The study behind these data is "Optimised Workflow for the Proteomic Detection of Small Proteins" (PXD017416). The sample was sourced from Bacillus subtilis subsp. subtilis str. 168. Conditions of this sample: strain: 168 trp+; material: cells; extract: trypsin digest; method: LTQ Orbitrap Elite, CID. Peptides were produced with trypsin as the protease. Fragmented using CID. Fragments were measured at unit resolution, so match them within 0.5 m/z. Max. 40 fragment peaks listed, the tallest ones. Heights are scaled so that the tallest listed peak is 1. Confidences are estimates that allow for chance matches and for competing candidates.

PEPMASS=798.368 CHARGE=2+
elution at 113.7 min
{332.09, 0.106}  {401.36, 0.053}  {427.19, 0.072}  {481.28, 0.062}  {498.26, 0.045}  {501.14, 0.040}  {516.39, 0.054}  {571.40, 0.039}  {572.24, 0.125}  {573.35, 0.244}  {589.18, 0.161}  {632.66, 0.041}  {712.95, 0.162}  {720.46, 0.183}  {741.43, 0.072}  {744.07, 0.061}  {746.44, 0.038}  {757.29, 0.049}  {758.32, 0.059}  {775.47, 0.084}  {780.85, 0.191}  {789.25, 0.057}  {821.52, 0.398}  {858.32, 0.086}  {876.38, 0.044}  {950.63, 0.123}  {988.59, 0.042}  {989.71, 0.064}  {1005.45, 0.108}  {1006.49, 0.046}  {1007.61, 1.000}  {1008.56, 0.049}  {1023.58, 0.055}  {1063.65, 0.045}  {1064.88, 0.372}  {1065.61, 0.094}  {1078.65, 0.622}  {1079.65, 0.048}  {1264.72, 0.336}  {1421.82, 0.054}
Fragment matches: 401.36 y3, 516.39 y4, 573.35 y5, 720.46 y6, 821.52 y7, 950.63 y8, 1007.61 y9, 1078.65 y10, 1264.72 y11, 712.95 y12^2+, 741.43 y13^2+, 332.09 b3, 589.18 b5, 775.47 b7, 876.38 b8, 1023.58 b9, 1421.82 b13, 498.26 y4-18, 989.71 y9-18, 501.14 b4-17, 571.40 b5-18, 572.24 b5-17, 757.29 b7-18, 758.32 b7-17, 858.32 b8-18, 1005.45 b9-18, 1063.65 b10-17, 1008.56 y9 isotope, 1079.65 y10 isotope
Best candidate: NGC[Carbamidomethyl]WAGETFGDLLR, firm
Modifications: carbamidomethylation on C3 | Theoretical neutral mass: 1594.7198 Da | Matched intensity: 81% | Bonds covered: 12 of 13 | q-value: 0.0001 | Protein: 2,3-dihydroxybenzoate-AMP ligase (dhbE, P40871) | Position in protein: 19-32 | Species: Bacillus subtilis